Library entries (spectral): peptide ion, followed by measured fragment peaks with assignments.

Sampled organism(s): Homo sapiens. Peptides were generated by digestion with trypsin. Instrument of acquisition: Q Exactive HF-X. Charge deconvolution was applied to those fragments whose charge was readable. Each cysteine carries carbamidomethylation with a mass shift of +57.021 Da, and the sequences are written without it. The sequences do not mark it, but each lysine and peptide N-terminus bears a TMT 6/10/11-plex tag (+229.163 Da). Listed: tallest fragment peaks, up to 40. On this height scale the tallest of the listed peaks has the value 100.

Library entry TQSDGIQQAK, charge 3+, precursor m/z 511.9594
> 101.071 = 20 [imm Q]
> 110.071 = 27
> 112.087 = 14
> 158.092 = 16
> 159.076 = 14
> 175.119 = 73
> 213.223 = 25
> 230.170 = 83 [cleaved tag]
> 240.098 = 11
> 248.180 = 9
> 272.171 = 8
> 274.187 = 32
> 331.218 = 11 [b1+]
> 349.183 = 30
> 376.276 = 59 [y1+]
> 447.313 = 63 [y2+]
> 459.277 = 11 [b2+]
> 480.317 = 20
> 558.346 = 14 [y3-NH3+]
> 575.371 = 30 [y3+]
> 661.335 = 35 [b4+]
> 685.418 = 21 [y4-H2O+]
> 686.405 = 17 [y4-NH3+]
> 703.430 = 9 [y4+]
> 718.357 = 100 [b5+]
> 803.448 = 21 [a6+]
> 831.441 = 17 [b6+]
> 866.473 = 13
> 1227.699 = 17
> 1260.684 = 20
> 1342.721 = 10
> 1382.815 = 39
> 1497.840 = 22
> 1515.892 = 10
> 1533.893 = 35
> 1583.852 = 15
> 1626.884 = 26
> 1739.970 = 34
> 1749.954 = 10
> 1880.029 = 11
Confidence: 0.99

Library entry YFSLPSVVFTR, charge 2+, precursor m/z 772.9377
> 102.055 = 9
> 110.071 = 16
> 120.081 = 24 [imm F]
> 136.076 = 15 [imm Y]
> 158.092 = 9 [y1-NH3+]
> 159.092 = 7
> 175.119 = 37 [y1+]
> 185.092 = 10
> 213.087 = 15
> 230.170 = 90 [cleaved tag]
> 248.181 = 12
> 259.140 = 9 [y2-NH3+]
> 266.150 = 6 [internal PSV-H2O]
> 284.160 = 6 [internal PSV]
> 329.238 = 6
> 338.182 = 68
> 342.129 = 7
> 365.238 = 13 [a1+]
> 376.276 = 15
> 383.229 = 6 [internal PSVV]
> 390.201 = 10
> 393.234 = 22 [b1+]
> 537.270 = 15
> 540.302 = 9 [b2+]
> 627.335 = 21 [b3+]
> 650.354 = 12
> 712.424 = 7 [a4+]
> 740.419 = 25 [b4+]
> 779.396 = 22
> 805.457 = 20 [y7+]
> 906.492 = 6 [b6-H2O+]
> 908.438 = 31
> 924.504 = 11 [b6+]
> 1005.570 = 19 [y9+]
> 1021.523 = 6
> 1023.574 = 8 [b7+]
> 1152.641 = 20 [y10+]
> 1315.703 = 10
> 1387.738 = 75
> 1544.864 = 100 [parent+]
Confidence: 0.99

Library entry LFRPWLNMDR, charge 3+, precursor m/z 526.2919
> 110.071 = 60
> 112.087 = 21 [imm R-NH3]
> 115.086 = 13
> 116.071 = 11
> 120.081 = 39 [imm F]
> 136.076 = 11
> 158.092 = 16 [y1-NH3+]
> 159.092 = 13 [imm W]
> 175.119 = 99 [y1+]
> 213.462 = 34
> 230.170 = 62 [cleaved tag]
> 256.144 = 12
> 273.119 = 9 [y2-NH3+]
> 284.139 = 17
> 287.150 = 14
> 315.259 = 10 [a1+]
> 343.254 = 35 [b1+]
> 376.276 = 15
> 490.323 = 16 [b2+]
> 535.229 = 30 [y4+]
> 629.398 = 47 [b3-NH3+]
> 630.871 = 9
> 646.424 = 11 [b3+]
> 648.313 = 29 [y5+]
> 726.449 = 8 [b4-NH3+]
> 834.392 = 14 [y6+]
> 931.446 = 17 [y7+]
> 932.447 = 24
> 1014.645 = 16 [a6+]
> 1042.637 = 8 [b6+]
> 1142.727 = 19
> 1157.684 = 33
> 1190.718 = 22
> 1215.734 = 25
> 1234.612 = 8 [y9+]
> 1247.629 = 14
> 1320.792 = 10
> 1403.755 = 31
> 1421.741 = 85
> 1577.863 = 100
Confidence: 0.99